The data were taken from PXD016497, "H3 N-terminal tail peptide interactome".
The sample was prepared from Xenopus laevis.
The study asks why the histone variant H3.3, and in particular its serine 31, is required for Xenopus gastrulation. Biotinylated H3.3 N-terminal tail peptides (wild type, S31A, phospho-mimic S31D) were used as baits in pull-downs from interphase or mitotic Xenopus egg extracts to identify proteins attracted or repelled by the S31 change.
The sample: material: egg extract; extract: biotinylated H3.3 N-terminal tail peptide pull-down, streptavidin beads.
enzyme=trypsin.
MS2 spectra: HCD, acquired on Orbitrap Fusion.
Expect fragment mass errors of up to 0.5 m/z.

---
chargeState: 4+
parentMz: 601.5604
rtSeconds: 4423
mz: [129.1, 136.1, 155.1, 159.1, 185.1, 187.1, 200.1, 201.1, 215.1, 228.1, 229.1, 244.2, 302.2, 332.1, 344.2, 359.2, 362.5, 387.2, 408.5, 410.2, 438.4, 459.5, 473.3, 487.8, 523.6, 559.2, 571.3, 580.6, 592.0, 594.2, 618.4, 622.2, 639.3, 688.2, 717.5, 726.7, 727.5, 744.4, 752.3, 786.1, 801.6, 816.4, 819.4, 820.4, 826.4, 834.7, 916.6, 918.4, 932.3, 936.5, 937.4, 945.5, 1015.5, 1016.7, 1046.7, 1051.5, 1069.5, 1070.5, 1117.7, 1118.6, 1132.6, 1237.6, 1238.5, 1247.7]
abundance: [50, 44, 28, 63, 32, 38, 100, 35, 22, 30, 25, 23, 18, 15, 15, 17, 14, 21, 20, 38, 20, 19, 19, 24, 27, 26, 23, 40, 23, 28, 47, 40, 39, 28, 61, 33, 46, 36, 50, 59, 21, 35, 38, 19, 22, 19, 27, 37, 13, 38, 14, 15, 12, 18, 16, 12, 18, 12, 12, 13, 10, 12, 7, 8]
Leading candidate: NLDVMKEAQQEATEVVSEVKR
Confidence: 99%
Could also be: nothing close
PTMs: none; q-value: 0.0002; Stretches of unproven order: N1-L2, D3-A8, Q10-E11, S17-R21
Marked peaks:
a2	200.1
b2	228.1
y6++	359.2
y8++	473.3
y10++	559.2
y5	618.4
y12++	688.2
y6	717.5
y13++	752.3
y7	816.4
y8	945.5
y9	1046.7
y10	1117.7